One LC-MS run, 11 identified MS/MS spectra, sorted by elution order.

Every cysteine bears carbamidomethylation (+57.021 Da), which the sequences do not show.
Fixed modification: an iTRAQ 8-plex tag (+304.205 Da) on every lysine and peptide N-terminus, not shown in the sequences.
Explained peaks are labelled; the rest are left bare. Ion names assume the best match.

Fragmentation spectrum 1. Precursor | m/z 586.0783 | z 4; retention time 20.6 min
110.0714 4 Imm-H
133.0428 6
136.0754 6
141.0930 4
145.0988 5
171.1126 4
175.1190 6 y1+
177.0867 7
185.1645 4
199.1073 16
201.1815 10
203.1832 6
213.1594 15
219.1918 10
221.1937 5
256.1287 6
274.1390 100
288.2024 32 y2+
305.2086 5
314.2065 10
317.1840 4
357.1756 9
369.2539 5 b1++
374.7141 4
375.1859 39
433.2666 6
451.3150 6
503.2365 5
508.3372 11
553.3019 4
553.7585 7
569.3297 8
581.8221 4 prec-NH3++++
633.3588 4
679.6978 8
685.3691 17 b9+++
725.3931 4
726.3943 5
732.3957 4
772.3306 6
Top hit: KNHEEEMKDLR (prob. 90%)
Error: -6.3 ppm; Intensity explained: 16%; Cleavages seen: 3 of 10; Order not shown by the fragments: N2-D9

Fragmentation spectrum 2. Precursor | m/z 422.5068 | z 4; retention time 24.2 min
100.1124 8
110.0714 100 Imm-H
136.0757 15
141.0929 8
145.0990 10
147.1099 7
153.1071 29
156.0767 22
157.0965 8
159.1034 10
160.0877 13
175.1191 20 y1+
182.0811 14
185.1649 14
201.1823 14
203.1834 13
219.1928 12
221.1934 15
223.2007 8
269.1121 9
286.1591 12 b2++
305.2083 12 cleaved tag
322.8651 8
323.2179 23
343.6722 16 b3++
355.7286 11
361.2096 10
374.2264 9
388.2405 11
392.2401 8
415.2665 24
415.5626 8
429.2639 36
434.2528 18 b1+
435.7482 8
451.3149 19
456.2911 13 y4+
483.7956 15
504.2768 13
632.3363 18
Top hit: EHDLKPLAR (prob. 98%)
Error: -3.4 ppm; Intensity explained: 30%; Cleavages seen: 5 of 8; Order not shown by the fragments: L4-K5, P6-A8

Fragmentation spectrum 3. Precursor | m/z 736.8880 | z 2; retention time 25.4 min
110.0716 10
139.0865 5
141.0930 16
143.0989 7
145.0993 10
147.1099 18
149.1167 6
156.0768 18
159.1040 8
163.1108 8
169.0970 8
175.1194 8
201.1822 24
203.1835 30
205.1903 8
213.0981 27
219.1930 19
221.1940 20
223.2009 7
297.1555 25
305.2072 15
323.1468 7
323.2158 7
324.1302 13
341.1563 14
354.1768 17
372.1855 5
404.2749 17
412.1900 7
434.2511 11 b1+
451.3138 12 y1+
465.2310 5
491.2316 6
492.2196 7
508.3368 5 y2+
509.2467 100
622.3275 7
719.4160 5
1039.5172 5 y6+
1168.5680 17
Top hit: EWCGQGK (prob. 90%)
Error: -6.0 ppm; Intensity explained: 6%; Cleavages seen: 3 of 6; Order not shown by the fragments: W2-Q5

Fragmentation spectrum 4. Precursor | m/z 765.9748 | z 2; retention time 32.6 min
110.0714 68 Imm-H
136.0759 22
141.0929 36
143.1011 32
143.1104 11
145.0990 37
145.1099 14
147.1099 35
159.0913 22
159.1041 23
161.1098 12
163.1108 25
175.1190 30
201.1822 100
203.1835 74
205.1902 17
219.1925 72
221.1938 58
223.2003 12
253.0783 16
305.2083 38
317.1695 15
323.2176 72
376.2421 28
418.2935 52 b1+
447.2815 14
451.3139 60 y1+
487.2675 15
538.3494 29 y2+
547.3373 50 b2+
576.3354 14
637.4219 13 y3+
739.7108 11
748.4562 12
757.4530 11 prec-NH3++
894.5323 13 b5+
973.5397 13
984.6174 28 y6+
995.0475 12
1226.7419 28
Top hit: LEPLHVSK (prob. 98%)
Error: -2.6 ppm; Intensity explained: 26%; Cleavages seen: 5 of 7; Order not shown by the fragments: P3-H5

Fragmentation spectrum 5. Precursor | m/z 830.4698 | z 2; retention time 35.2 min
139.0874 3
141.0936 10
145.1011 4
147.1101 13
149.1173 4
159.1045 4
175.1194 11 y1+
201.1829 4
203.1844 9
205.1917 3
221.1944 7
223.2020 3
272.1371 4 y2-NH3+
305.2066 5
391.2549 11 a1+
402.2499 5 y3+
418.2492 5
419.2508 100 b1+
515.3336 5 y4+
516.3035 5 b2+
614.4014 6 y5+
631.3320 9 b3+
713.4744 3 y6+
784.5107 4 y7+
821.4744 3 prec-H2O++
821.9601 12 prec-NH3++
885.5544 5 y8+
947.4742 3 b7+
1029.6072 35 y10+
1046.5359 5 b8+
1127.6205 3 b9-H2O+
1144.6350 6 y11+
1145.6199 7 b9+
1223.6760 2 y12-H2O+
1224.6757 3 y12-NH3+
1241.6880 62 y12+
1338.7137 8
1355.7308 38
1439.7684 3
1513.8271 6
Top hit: NPDGSTAVVILNR (prob. 99%)
Error: -0.5 ppm; Intensity explained: 70%; Cleavages seen: 10 of 12; Order not shown by the fragments: G4-S5, L11-N12

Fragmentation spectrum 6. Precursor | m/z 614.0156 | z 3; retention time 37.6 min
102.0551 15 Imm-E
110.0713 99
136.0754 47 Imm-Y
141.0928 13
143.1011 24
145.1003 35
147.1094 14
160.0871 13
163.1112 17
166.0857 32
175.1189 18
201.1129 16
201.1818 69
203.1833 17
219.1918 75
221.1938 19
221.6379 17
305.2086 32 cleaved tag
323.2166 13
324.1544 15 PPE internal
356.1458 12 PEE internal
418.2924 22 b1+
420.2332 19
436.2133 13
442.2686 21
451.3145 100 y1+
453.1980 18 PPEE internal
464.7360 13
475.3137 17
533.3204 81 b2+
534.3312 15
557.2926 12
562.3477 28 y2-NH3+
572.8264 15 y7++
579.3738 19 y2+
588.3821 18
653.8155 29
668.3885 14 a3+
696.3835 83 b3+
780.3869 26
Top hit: LDYPPEELQK (prob. 99%)
Error: +0.6 ppm; Intensity explained: 43%; Cleavages seen: 5 of 9; Order not shown by the fragments: P4-L8

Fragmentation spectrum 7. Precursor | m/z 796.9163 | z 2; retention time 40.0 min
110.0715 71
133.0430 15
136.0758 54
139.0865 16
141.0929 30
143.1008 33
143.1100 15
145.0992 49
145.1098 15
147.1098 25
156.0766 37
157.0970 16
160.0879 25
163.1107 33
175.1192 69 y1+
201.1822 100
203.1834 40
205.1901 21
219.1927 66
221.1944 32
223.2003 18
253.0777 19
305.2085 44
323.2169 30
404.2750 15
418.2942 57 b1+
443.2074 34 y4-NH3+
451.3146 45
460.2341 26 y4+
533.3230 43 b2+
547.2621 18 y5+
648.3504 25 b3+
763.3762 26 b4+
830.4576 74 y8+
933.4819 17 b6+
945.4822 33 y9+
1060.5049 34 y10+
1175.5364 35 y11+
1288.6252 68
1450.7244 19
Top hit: LDDDGIISPGMR (prob. 99%)
Error: -0.1 ppm; Intensity explained: 34%; Cleavages seen: 8 of 11; Order not shown by the fragments: G5-I6, P9-M11

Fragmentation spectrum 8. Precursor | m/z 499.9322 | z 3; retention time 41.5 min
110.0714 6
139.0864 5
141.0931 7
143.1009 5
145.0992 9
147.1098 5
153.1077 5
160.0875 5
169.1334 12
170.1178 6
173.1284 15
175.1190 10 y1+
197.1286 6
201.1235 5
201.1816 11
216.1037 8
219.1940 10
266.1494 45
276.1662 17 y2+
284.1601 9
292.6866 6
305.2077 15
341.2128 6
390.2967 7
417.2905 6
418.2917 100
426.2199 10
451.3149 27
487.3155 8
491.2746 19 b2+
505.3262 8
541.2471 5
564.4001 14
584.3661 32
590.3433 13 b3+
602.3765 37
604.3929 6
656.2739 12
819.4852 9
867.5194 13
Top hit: GEVLEQFDTR (prob. 90%)
Error: -2.0 ppm; Intensity explained: 11%; Cleavages seen: 4 of 9; Order not shown by the fragments: G1-E2, L4-D8

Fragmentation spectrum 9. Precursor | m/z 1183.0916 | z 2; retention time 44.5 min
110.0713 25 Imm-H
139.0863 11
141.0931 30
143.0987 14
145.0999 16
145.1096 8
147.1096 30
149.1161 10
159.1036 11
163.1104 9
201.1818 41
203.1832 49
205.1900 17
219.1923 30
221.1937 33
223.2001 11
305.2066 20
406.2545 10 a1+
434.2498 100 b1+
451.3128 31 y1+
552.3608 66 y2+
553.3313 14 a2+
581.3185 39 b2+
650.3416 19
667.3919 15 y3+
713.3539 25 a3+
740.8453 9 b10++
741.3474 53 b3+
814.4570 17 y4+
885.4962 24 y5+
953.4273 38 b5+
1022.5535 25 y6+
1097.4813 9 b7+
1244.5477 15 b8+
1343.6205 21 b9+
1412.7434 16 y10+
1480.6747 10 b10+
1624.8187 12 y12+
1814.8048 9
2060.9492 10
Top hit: EFCPDGSFVHAFDTK (prob. 99%)
Error: +0.7 ppm; Intensity explained: 60%; Cleavages seen: 12 of 14; Order not shown by the fragments: P4-D5, G6-S7

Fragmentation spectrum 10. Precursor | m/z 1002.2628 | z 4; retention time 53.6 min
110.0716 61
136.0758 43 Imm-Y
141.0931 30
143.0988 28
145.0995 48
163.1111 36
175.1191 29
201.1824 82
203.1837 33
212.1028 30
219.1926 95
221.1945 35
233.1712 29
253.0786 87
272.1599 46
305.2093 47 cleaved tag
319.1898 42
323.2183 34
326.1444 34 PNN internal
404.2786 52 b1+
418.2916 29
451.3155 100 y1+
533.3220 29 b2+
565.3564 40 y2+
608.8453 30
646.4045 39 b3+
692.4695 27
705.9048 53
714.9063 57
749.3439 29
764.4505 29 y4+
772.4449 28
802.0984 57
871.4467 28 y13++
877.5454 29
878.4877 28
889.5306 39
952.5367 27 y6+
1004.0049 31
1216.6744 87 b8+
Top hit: VEISQQQVTEAFEGVDSIPNNPYGFSTQANK (prob. 90%)
Error: +0.1 ppm; Intensity explained: 32%; Cleavages seen: 9 of 30; Order not shown by the fragments: S4-V8, T9-I18, P19-F25, S26-T27, Q28-A29

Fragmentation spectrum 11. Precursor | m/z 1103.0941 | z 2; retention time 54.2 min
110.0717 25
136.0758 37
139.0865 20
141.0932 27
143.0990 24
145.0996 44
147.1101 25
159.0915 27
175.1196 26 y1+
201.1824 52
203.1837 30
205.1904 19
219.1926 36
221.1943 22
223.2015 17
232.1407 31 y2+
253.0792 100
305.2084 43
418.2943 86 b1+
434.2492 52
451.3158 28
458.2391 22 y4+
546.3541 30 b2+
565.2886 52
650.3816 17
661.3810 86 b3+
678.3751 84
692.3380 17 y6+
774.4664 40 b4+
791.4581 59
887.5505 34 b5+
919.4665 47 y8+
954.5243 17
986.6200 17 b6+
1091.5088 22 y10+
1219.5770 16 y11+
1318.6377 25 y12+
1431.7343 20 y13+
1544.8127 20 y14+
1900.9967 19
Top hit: LQDIIVQGDQVFSPEGR (prob. 99%)
Error: -0.3 ppm; Intensity explained: 38%; Cleavages seen: 12 of 16; Order not shown by the fragments: G8-D9, Q10-V11, F12-S13, P14-E15

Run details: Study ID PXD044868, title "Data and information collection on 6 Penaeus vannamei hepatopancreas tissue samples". Sample: Penaeus vannamei. The sample: material: hepatopancreas; treatment: white spot syndrome virus infection; time: 12 h post infection. Protein digestion was performed with trypsin. MS instrument: Q Exactive HF.